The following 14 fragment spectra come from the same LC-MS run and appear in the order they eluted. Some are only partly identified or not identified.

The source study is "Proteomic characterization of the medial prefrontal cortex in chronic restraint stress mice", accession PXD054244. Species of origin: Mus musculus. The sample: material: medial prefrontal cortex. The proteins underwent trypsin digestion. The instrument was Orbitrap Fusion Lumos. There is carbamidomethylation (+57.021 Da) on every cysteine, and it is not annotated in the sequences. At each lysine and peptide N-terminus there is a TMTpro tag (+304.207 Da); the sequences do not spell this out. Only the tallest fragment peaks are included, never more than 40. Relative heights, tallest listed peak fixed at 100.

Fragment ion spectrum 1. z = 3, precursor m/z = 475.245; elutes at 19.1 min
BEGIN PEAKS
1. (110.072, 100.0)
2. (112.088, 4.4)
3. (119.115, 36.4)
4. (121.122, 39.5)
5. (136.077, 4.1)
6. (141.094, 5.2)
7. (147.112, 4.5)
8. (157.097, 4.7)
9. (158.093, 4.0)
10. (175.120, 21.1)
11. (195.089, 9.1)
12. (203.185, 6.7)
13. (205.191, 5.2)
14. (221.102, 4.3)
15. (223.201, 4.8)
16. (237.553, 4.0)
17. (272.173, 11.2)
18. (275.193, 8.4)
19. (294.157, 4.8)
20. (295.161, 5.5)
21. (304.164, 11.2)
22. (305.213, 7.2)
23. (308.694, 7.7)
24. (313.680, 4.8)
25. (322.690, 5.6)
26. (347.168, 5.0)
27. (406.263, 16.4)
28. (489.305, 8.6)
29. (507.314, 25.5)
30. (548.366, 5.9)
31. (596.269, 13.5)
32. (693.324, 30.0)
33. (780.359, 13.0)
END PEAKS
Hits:
1. TTHSPYEER (confidence 99%)
Calculated mass: 1422.7064 Da | Source protein: Putative RNA-binding protein 15B (Rbm15b, Q6PHZ5) | Neutral mass: 1422.713 Da
Identified fragments:
110.072,immonium H
112.088,immonium R-NH3
136.077,immonium Y
158.093,y1-NH3
175.120,y1
304.164,y2
313.680,b3-H2O 2+
322.690,b3 2+
347.168,y5 2+
406.263,b1
489.305,b2-H2O
507.314,b2
596.269,y4
693.324,y5
780.359,y6

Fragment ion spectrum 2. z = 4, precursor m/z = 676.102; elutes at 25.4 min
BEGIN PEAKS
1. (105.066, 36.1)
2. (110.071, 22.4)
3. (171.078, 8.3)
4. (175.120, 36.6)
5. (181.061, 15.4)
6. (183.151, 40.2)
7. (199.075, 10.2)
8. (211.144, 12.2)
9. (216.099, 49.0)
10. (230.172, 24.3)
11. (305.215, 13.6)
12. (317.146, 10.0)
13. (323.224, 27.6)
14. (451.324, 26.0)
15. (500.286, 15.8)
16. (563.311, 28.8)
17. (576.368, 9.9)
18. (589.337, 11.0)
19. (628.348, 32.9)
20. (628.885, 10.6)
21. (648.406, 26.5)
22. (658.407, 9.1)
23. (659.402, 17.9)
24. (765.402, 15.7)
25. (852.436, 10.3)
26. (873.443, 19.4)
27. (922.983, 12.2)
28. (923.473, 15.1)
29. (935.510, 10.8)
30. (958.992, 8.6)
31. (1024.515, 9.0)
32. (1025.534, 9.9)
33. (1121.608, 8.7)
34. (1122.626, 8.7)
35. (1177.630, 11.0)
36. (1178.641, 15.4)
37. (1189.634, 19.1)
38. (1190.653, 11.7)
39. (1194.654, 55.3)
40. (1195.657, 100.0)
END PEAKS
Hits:
1. SQTPLSTAAVSSQDTASHGAPLDR (confidence 90%)
Calculated mass: 2700.3639 Da | Source protein: Regulating synaptic membrane exocytosis protein 1 (Rims1, Q99NE5) | Neutral mass: 2700.379 Da
Identified fragments:
110.071,immonium H
175.120,y1
305.215,intact tag
500.286,y4
628.348,y6
765.402,y7
852.436,y8
923.473,y9
1024.515,y10

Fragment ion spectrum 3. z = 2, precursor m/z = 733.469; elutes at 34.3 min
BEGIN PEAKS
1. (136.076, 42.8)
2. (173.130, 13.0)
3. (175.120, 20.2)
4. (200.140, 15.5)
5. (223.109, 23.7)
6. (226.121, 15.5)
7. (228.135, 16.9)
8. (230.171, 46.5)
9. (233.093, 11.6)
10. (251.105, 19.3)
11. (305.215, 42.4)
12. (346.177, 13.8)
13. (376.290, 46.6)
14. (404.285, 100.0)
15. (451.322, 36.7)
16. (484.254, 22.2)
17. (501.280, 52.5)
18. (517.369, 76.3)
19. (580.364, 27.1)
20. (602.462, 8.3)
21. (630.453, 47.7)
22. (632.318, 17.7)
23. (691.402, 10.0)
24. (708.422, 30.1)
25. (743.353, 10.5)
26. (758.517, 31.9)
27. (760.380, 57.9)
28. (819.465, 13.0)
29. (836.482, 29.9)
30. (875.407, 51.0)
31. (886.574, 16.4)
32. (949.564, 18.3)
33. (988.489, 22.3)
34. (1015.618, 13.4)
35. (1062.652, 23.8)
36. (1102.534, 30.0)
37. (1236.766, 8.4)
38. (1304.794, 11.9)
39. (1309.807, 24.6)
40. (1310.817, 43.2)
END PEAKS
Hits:
1. VLLQQEK (confidence 99%)
Calculated mass: 1464.9161 Da | Source protein: Calcium-independent phospholipase A2-gamma (Pnpla8, Q8K1N1) | Neutral mass: 1464.923 Da
Identified fragments:
305.215,intact tag
376.290,a1
404.285,b1
451.322,y1
517.369,b2
580.364,y2
602.462,a3
630.453,b3
691.402,y3-NH3
708.422,y3
758.517,b4
819.465,y4-NH3
836.482,y4
886.574,b5
949.564,y5
1015.618,b6
1062.652,y6

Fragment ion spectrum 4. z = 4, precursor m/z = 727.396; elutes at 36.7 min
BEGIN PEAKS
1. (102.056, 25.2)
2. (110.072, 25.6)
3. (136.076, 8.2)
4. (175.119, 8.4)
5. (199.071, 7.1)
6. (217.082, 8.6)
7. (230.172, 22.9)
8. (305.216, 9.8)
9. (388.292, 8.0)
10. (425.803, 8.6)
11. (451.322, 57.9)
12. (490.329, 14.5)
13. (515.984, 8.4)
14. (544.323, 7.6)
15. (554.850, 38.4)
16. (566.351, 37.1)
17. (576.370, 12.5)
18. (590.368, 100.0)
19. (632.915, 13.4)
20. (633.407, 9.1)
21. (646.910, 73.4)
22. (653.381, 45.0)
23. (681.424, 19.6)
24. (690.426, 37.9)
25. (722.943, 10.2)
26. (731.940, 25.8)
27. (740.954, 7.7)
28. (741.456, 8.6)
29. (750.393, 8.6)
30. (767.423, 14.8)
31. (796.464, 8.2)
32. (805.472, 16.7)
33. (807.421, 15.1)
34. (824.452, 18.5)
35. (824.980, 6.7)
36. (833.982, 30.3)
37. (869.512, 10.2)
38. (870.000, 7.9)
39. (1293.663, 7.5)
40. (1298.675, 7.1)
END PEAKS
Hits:
1. KLEEALSTEGAEDTGNSDK (confidence 99%)
Calculated mass: 2905.5338 Da | Source protein: Protein phosphatase 1G (Ppm1g, Q61074) | Neutral mass: 2905.555 Da
Identified fragments:
102.056,immonium E
199.071,internal DT-H2O
217.082,internal DT
305.216,intact tag
425.803,b2 2+
451.322,y1
490.329,b3 2+
554.850,b4 2+
566.351,y2
590.368,b5 2+
646.910,b6 2+
653.381,y3
681.424,b7-H2O 2+
690.426,b7 2+
731.940,b8-H2O 2+
740.954,b8 2+
741.456,b8 2+ M+1
750.393,y4-NH3
767.423,y4
796.464,b9-H2O 2+
805.472,b9 2+
807.421,y5-NH3
824.452,y5
824.980,b10-H2O 2+
833.982,b10 2+
869.512,b11 2+

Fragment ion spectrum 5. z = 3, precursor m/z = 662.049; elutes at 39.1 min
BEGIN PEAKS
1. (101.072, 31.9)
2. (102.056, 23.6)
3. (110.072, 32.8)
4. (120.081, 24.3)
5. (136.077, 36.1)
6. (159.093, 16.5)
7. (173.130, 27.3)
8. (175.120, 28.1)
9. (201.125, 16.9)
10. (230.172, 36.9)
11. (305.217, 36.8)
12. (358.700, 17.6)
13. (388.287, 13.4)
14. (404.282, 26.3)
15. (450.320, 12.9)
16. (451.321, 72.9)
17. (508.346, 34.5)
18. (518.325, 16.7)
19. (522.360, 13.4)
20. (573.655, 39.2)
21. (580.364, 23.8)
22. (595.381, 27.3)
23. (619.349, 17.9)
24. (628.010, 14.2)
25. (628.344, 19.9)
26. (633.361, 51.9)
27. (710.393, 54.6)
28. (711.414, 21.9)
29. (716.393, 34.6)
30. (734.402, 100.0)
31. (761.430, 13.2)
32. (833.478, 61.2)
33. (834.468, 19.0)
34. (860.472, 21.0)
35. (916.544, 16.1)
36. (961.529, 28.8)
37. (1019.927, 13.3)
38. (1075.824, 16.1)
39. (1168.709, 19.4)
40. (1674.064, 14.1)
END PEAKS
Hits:
1. VNDTVQISLDSGK (confidence 99%)
Calculated mass: 1983.1134 Da | Source protein: 40S ribosomal protein S4 (Rps4l, Q3V1Z5) | Neutral mass: 1983.125 Da
Identified fragments:
101.072,immonium Q
173.130,internal TV-CO
201.125,internal TV
305.217,intact tag
404.282,b1
451.321,y1
508.346,y2
518.325,b2
595.381,y3
633.361,b3
710.393,y4
716.393,b4-H2O
734.402,b4
833.478,b5
961.529,b6

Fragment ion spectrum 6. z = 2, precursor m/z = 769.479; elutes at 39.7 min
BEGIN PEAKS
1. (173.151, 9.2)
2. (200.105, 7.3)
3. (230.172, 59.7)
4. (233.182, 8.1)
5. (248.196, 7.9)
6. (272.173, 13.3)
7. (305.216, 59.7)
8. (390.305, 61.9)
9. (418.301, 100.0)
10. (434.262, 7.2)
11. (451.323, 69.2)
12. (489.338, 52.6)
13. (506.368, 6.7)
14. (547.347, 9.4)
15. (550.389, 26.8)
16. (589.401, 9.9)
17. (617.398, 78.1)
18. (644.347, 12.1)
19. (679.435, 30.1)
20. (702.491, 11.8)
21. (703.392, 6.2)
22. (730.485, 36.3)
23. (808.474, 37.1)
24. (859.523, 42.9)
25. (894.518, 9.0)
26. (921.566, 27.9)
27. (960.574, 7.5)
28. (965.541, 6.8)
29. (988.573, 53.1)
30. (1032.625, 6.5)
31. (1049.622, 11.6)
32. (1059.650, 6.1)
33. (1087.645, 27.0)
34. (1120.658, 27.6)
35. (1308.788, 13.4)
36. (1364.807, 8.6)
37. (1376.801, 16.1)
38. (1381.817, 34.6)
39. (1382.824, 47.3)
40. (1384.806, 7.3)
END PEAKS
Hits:
1. IAQLEEVK (confidence 99%)
Calculated mass: 1536.9372 Da | Source protein: ATP synthase peripheral stalk subunit b, mitochondrial (Atp5pb, Q9CQQ7) | Neutral mass: 1536.943 Da
Identified fragments:
200.105,internal AQ
305.216,intact tag
390.305,a1
418.301,b1
451.323,y1
489.338,b2
550.389,y2
589.401,a3
617.398,b3
679.435,y3
702.491,a4
730.485,b4
808.474,y4
859.523,b5
921.566,y5
960.574,a6
988.573,b6
1049.622,y6
1059.650,a7
1087.645,b7
1120.658,y7

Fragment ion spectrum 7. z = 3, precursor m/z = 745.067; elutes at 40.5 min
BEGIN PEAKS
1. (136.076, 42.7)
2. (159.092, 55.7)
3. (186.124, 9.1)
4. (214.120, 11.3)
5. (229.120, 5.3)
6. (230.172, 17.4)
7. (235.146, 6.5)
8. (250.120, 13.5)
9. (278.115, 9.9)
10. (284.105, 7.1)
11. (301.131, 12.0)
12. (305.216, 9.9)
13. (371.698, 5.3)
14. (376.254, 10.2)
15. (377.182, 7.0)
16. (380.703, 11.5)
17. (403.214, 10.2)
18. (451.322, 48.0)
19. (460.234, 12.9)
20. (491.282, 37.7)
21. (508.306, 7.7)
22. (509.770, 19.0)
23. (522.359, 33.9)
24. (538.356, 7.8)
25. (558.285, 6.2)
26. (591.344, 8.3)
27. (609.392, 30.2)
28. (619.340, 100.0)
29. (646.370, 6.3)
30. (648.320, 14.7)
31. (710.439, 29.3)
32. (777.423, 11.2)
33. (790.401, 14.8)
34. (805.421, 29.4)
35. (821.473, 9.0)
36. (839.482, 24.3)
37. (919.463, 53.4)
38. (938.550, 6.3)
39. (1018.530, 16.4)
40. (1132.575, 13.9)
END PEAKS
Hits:
1. ADQWNVNYVETSAK (confidence 99%)
Calculated mass: 2232.1672 Da | Source protein: Ras-related protein Ral-A (Rala, P63321) | Neutral mass: 2232.179 Da
Identified fragments:
136.076,immonium Y
159.092,immonium W
186.124,internal NV-CO
214.120,internal NV
229.120,internal VE
250.120,internal NY-CO
278.115,internal NY
301.131,internal WN
305.216,intact tag
376.254,b1
377.182,internal VNY
451.322,y1
491.282,b2
522.359,y2
591.344,a3
609.392,y3
619.340,b3
710.439,y4
777.423,a4
805.421,b4
821.473,y5-H2O
839.482,y5
919.463,b5
938.550,y6
1018.530,b6
1132.575,b7

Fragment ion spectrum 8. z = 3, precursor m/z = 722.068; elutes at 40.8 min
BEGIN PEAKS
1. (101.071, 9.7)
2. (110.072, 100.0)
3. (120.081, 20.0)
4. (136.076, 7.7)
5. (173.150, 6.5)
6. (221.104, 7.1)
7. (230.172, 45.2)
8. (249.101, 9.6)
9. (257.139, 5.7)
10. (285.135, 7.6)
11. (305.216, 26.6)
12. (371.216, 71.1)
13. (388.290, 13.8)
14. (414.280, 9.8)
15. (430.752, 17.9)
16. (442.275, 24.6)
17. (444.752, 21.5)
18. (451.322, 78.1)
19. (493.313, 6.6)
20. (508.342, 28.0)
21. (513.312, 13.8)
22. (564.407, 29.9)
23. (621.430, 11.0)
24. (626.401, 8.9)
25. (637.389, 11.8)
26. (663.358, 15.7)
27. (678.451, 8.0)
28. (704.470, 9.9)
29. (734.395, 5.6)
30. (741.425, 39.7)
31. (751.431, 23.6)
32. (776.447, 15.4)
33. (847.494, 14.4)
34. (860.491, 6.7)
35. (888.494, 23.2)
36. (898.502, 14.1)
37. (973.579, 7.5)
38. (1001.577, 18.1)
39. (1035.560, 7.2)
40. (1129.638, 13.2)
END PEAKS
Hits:
1. HALDFIQHFNEGK (confidence 99%)
Calculated mass: 2163.1722 Da | Source protein: Aspartoacylase (Aspa, Q8R3P0) | Neutral mass: 2163.182 Da
Identified fragments:
101.071,immonium Q
110.072,immonium H
120.081,immonium F
257.139,internal HF-CO
285.135,internal HF
305.216,intact tag
371.216,b4 2+
414.280,a1
442.275,b1
444.752,b5 2+
451.322,y1
508.342,y2
513.312,b2
626.401,b3
637.389,y3
741.425,b4
751.431,y4
888.494,b5
898.502,y5
973.579,a6
1001.577,b6
1035.560,y6
1129.638,b7

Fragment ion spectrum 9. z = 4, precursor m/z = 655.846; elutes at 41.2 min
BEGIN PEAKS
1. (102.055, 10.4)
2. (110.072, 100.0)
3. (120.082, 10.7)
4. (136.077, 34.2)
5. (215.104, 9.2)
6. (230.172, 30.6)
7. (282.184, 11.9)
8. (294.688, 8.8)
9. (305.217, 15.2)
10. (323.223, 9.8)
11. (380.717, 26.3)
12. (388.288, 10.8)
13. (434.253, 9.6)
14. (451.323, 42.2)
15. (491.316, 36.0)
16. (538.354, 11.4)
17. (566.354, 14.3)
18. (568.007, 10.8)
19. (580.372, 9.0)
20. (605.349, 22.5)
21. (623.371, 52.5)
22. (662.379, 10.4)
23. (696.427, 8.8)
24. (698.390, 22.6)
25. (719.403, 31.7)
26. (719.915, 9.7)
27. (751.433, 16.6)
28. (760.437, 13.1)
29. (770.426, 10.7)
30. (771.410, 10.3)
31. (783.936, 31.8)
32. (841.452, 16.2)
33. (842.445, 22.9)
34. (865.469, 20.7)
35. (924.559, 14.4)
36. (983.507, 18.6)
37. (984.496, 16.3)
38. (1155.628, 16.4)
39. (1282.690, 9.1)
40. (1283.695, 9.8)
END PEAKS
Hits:
1. ELDKDLDEYMHGDK (confidence 90%)
Calculated mass: 2619.3672 Da | Source protein: Phosphorylated adapter RNA export protein (Phax, Q9JJT9) | Neutral mass: 2619.355 Da
Identified fragments:
102.055,immonium E
110.072,immonium H
136.077,immonium Y
305.217,intact tag
380.717,y4 2+
434.253,b1
451.323,y1
566.354,y2
605.349,b5 2+
623.371,y3
662.379,b3
719.403,b7 2+
760.437,y4
783.936,b8 2+
865.469,b9 2+

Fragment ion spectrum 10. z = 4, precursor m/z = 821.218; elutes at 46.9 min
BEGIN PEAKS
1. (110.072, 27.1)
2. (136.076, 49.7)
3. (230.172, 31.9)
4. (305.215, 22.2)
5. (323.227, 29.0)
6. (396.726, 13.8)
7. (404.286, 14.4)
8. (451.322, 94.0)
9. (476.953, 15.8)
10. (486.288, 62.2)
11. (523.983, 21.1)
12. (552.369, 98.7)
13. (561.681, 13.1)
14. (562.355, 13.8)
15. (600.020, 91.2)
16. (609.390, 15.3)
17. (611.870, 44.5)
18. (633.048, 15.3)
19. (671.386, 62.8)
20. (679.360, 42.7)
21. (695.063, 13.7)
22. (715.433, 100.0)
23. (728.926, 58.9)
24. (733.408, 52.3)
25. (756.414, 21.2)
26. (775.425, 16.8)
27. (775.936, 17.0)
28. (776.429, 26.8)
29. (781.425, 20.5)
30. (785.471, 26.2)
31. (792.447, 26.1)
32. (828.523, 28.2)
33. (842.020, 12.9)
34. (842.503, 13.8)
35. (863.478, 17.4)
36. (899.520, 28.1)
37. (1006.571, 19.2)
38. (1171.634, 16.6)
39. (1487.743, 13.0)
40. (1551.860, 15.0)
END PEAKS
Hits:
1. ASTDIAGQAVTISLVPVEEQTKPYR (confidence 60%)
Neutral mass: 3280.843 Da
Identified fragments:
136.076,immonium Y
305.215,intact tag
679.360,b4
775.936,y10 2+
792.447,b5
863.478,b6

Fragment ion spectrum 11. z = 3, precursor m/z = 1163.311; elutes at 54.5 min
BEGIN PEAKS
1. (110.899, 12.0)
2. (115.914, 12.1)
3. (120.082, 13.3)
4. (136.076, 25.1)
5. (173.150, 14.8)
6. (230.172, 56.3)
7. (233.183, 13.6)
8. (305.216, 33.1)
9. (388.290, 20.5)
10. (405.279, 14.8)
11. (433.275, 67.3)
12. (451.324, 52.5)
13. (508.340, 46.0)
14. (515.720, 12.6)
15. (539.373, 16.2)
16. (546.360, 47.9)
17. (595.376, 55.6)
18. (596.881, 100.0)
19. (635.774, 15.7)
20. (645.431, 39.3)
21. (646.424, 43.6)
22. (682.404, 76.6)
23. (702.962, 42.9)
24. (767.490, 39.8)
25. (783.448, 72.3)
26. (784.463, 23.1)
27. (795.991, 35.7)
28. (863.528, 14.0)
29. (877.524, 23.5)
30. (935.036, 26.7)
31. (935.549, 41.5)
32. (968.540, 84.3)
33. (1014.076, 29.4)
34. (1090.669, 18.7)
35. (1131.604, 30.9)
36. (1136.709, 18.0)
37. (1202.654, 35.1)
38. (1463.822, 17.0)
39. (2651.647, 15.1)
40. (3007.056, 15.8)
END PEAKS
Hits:
1. QIVKDVLEGYNGTIFAYGQTSSGK (confidence 90%)
Calculated mass: 3486.9180 Da | Neutral mass: 3486.911 Da
Identified fragments:
120.082,immonium F
136.076,immonium Y
305.216,intact tag
405.279,a1
433.275,b1
451.324,y1
508.340,y2
539.373,b4 2+
546.360,b2
595.376,y3
596.881,b5 2+
645.431,b3
646.424,b6 2+
682.404,y4
702.962,b7 2+
767.490,b8 2+
783.448,y5
795.991,b9 2+
877.524,b10 2+
968.540,y7
1131.604,y8
1202.654,y9

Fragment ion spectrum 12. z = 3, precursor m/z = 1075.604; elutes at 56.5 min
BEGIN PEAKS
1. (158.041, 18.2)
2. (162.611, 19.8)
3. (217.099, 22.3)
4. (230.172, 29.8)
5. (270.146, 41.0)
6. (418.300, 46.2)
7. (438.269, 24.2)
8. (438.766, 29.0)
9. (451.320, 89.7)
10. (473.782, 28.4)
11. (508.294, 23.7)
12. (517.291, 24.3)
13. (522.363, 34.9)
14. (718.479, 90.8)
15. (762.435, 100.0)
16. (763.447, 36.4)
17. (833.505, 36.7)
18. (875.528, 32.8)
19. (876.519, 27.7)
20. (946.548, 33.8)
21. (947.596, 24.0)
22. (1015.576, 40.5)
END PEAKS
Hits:
1. LSAGELASLSASQVPTALTFEEPVAK (confidence 90%)
Calculated mass: 3223.7837 Da | Neutral mass: 3223.790 Da
Identified fragments:
270.146,internal PTA
418.300,b1
451.320,y1
522.363,y2
718.479,y4
762.435,b5
875.528,b6
946.548,b7
1015.576,b8-H2O

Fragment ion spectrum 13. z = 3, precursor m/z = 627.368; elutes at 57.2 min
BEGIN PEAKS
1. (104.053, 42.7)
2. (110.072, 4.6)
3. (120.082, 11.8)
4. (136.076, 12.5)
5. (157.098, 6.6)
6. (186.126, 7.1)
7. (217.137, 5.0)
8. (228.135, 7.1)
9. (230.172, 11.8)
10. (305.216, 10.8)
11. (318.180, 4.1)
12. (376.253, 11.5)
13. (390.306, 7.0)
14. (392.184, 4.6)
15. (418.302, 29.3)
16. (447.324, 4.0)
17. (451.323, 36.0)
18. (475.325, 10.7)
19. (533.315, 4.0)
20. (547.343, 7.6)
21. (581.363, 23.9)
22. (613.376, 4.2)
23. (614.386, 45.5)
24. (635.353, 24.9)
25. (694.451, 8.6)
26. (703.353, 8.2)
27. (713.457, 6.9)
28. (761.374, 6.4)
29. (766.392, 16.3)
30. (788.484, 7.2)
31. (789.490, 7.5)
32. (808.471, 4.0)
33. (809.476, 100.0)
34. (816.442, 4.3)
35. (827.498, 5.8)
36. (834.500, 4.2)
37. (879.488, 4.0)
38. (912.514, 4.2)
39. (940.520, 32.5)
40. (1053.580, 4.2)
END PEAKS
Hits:
1. IYLDMLNVYK (confidence 99%)
Calculated mass: 1879.0774 Da | Source protein: Exportin-1 (Xpo1, Q6P5F9) | Neutral mass: 1879.082 Da
Identified fragments:
104.053,immonium M
136.076,immonium Y
228.135,internal LN
305.216,intact tag
390.306,a1
392.184,internal YLD
418.302,b1
451.323,y1
581.363,b2
614.386,y2
694.451,b3
713.457,y3
809.476,b4
827.498,y4
940.520,b5

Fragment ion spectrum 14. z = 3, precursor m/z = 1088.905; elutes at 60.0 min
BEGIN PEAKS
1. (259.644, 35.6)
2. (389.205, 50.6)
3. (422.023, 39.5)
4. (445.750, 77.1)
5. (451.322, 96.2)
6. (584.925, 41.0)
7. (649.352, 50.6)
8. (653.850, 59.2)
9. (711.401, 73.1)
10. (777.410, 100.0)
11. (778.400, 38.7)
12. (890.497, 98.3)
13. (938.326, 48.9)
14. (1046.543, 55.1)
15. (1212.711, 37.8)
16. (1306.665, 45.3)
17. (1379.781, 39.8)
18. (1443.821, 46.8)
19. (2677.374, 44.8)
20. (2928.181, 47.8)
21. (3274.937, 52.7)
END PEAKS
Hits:
1. TENQISSLEAMVQSIEFTQIEMK (confidence 90%)
Calculated mass: 3263.6915 Da | Source protein: Charged multivesicular body protein 6 (Chmp6, P0C0A3) | Neutral mass: 3263.693 Da
Identified fragments:
451.322,y1
649.352,b3
711.401,y3
777.410,b4
890.497,b5
1046.543,b7-H2O
1306.665,b9